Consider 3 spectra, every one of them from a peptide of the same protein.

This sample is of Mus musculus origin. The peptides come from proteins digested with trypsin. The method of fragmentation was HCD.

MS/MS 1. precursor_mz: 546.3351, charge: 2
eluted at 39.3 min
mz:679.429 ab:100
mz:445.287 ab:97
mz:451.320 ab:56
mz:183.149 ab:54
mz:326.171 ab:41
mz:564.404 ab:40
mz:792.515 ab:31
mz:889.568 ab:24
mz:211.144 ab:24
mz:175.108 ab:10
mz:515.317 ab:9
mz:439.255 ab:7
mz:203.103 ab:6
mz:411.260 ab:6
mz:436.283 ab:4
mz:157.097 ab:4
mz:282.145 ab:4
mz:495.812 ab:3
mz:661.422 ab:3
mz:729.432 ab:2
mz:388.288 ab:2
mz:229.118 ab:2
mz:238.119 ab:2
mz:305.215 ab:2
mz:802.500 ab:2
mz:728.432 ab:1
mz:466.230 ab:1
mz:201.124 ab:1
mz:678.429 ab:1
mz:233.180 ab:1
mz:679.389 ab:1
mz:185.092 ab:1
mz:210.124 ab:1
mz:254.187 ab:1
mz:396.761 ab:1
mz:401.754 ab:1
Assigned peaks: y1 +K[TMTpro] 451.320; y2 +L 564.404; y3 +D 679.429; y4 +L 792.515; y4(2+) 396.761; y5 +P 889.568; y5(2+) 445.287; y6(2+) +T 495.812; b2 +TT 203.103; y3-18 661.422; y5-18(2+) 436.283; b2-18 185.092; b3-18 282.145; a2 175.108; int PL-28 183.149; int LD-28 201.124; int PL 211.144; int LD 229.118; int PLD 326.171; int PLDL 439.255; tag ion 305.215
Sequences that fit:
1. TTPLDLK[TMTpro] (99%)

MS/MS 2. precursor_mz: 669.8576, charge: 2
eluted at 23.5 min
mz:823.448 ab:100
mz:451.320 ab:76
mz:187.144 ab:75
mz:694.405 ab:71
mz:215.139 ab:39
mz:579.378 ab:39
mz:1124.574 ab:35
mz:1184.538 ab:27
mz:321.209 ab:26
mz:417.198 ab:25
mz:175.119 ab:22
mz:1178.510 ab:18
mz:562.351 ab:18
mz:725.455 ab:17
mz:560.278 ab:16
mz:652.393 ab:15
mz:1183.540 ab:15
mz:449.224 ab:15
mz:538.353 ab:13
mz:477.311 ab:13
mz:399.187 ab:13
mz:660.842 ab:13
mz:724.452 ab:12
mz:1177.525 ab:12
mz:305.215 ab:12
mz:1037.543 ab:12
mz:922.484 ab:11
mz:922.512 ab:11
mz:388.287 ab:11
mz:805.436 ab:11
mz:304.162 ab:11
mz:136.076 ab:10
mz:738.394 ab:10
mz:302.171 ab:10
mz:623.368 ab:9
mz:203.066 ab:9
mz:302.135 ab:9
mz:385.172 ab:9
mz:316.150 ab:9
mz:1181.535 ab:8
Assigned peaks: y1 +K[TMTpro] 451.320; y2 +Q 579.378; y3 +D 694.405; y4 +E 823.448; y5 +V 922.512; y6 +D 1037.543; y7 +S 1124.574; b2 +TL 215.139; b3 +S 302.171; b4 +D 417.198; y2-17 562.351; y4-18 805.436; b4-18 399.187; a2 187.144; int SD 203.066; int SDV 302.135; int LSD 316.150; tag ion 305.215
Sequences that fit:
1. TLSDVEDQK[TMTpro] (99%)

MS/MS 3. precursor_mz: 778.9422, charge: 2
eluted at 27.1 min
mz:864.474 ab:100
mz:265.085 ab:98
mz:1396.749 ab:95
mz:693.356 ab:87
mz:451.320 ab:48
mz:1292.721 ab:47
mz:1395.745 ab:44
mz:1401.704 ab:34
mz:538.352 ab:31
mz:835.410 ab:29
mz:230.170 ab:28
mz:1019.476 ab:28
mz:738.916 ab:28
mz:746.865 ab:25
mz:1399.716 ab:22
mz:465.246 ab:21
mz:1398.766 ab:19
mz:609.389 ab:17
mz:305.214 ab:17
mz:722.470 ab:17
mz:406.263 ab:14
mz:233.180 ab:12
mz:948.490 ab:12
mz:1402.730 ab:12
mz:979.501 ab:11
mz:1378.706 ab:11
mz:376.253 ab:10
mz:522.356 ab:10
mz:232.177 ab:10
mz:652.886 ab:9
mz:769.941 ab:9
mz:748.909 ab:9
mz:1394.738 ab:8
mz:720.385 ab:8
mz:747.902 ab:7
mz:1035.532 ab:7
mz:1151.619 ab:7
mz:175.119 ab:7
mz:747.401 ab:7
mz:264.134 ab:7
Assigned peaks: y1 +K[TMTpro] 451.320; y2 +A 522.356; y3 +S 609.389; y4 +L 722.470; y8 1151.619; b1 +[TMTpro]-T 406.263; b4 +ANE 720.385; b5 +D 835.410; b6 +L 948.490; b7 +S 1035.532; precursor-18(2+) 769.941; tag ion 305.214
Sequences that fit:
1. [TMTpro]-TANEDLSAK[TMTpro] (99%)

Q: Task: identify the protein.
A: E3 ubiquitin-protein ligase UBR4 (Ubr4, A2AN08).